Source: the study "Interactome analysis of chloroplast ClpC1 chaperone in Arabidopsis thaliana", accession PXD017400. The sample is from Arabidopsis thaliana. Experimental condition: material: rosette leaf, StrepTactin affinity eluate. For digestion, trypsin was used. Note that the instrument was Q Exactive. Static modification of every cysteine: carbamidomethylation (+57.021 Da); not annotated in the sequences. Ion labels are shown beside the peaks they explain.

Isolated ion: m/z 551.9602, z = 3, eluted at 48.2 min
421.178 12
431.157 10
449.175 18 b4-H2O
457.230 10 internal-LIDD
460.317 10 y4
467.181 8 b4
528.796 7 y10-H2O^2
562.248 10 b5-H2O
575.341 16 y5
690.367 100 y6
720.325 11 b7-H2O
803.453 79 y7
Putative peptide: ESSYIGTLIDDLVTK [90%]
Modified residues: none; Formula: C73H120N16O27; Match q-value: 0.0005; Measured neutral mass: 1652.859 Da; Order taken from the database: E1-Y4, I5-L8, L12-K15